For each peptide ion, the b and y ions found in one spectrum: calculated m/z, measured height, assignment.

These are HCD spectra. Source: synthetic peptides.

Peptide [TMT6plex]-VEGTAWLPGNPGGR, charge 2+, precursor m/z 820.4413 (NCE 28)
BEGIN PEAKS
175.119;100 "y1+"
329.239;420 "b1+"
386.215;290 "y4+"
458.281;490 "b2+"
500.258;50 "y5+"
515.303;90 "b3+"
557.279;50 "y6+"
616.350;220 "b4+"
654.332;929 "y7+"
687.387;420 "b5+"
767.416;250 "y8+"
873.467;529 "b6+"
953.495;190 "y9+"
986.551;999 "b7+"
1024.532;130 "y10+"
1125.580;70 "y11+"
1182.601;390 "y12+"
1254.668;210 "b10+"
1311.644;380 "y13+"
1465.764;50 "b13+"
END PEAKS

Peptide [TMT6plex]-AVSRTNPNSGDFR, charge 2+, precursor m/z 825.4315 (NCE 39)
BEGIN PEAKS
175.119;150 "y1+"
301.207;60 "b1+"
322.187;999 "y2+"
400.276;40 "b2+"
487.308;20 "b3+"
535.301;10 "b8++"
581.268;10 "y5+"
625.797;10 "y11++"
643.409;30 "b4+"
664.841;110 "b11++"
738.376;40 "b12++"
792.363;40 "y7+"
858.500;30 "b6+"
906.406;20 "y8+"
1007.454;20 "y9+"
1328.676;220 "b11+"
1475.744;20 "b12+"
END PEAKS

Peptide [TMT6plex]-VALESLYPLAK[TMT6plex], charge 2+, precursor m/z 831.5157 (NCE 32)
BEGIN PEAKS
329.239;420 "b1+"
376.276;320 "y1+"
400.276;360 "b2+"
447.313;230 "y2+"
513.360;260 "b3+"
560.397;40 "y3+"
642.402;330 "b4+"
657.450;999 "y4+"
729.434;270 "b5+"
820.513;290 "y5+"
842.518;290 "b6+"
933.597;70 "y6+"
1005.582;330 "b7+"
1020.629;130 "y7+"
1149.672;90 "y8+"
1215.719;30 "b9+"
1262.756;60 "y9+"
1286.756;30 "b10+"
1333.793;110 "y10+"
END PEAKS

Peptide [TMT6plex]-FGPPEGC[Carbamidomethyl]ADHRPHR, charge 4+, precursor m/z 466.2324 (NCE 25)
BEGIN PEAKS
175.119;50 "y1+"
350.167;10 "y8+++"
351.699;240 "y5++"
369.174;50 "y9+++"
377.239;20 "b1+"
409.231;30 "y3+"
434.260;999 "b2+"
444.539;40 "y11+++"
444.731;40 "y7++"
476.890;20 "y12+++"
524.746;60 "y8++"
531.313;80 "b3+"
553.257;460 "y9++"
617.778;270 "y10++"
649.295;30 "b10++"
666.305;669 "y11++"
702.391;60 "y5+"
757.408;30 "b5+"
814.430;20 "b6+"
END PEAKS

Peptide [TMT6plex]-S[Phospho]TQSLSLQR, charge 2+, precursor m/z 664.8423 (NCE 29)
BEGIN PEAKS
175.119;999 "y1+"
303.178;200 "y2+"
397.169;659 "b1+"
416.262;150 "y3+"
498.216;50 "b2+"
503.294;340 "y4+"
626.275;200 "b3+"
703.410;290 "y6+"
713.307;50 "b4+"
826.391;40 "b5+"
831.468;120 "y7+"
913.423;30 "b6+"
932.516;310 "y8+"
1026.507;30 "b7+"
1154.566;100 "b8+"
END PEAKS

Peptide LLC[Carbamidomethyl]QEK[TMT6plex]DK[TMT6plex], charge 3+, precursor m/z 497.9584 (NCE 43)
BEGIN PEAKS
227.175;150 "b2+"
376.276;999 "y1+"
387.206;90 "b3+"
424.784;589 "y3++"
489.305;839 "y4++"
491.303;360 "y2+"
553.335;609 "y5++"
633.350;969 "y6++"
689.892;160 "y7++"
848.561;70 "y3+"
END PEAKS

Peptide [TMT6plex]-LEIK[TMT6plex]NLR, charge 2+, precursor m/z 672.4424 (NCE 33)
BEGIN PEAKS
175.119;999 "y1+"
288.203;140 "y2+"
343.254;400 "b1+"
402.246;110 "y3+"
436.798;400 "y5++"
471.823;50 "b4++"
472.297;500 "b2+"
501.319;140 "y6++"
528.845;270 "b5++"
585.381;559 "b3+"
759.504;120 "y4+"
872.588;350 "y5+"
942.639;80 "b4+"
1001.630;320 "y6+"
1056.682;190 "b5+"
END PEAKS

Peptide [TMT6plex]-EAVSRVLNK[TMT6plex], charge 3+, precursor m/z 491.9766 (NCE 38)
BEGIN PEAKS
359.213;200 "b1+"
376.276;599 "y1+"
386.729;400 "b5++"
430.250;300 "b2+"
490.319;999 "y2+"
492.806;100 "b7++"
529.318;599 "b3+"
549.827;200 "b8++"
558.359;500 "y8++"
603.403;599 "y3+"
616.350;200 "b4+"
702.471;300 "y4+"
END PEAKS

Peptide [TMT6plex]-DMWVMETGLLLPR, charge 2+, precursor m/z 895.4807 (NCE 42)
BEGIN PEAKS
175.119;200 "y1+"
272.172;410 "y2+"
345.197;999 "b1+"
385.256;140 "y3+"
476.238;589 "b2+"
498.340;80 "y4+"
611.424;40 "y5+"
662.317;569 "b3+"
668.445;90 "y6+"
761.385;629 "b4+"
769.493;240 "y7+"
892.426;270 "b5+"
898.536;70 "y8+"
1021.468;170 "b6+"
1029.576;210 "y9+"
1122.516;70 "b7+"
1128.645;150 "y10+"
1179.538;260 "b8+"
1292.622;80 "b9+"
1314.724;110 "y11+"
1405.706;20 "b10+"
1445.764;170 "y12+"
END PEAKS

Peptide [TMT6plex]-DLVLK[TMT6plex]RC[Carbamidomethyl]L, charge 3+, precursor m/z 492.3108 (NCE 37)
BEGIN PEAKS
132.102;110 "y1+"
292.133;250 "y2+"
345.197;899 "b1+"
448.234;60 "y3+"
458.281;999 "b2+"
509.326;350 "y6++"
514.349;609 "b5++"
557.350;769 "b3+"
565.868;539 "y7++"
670.434;140 "b4+"
805.492;70 "y4+"
END PEAKS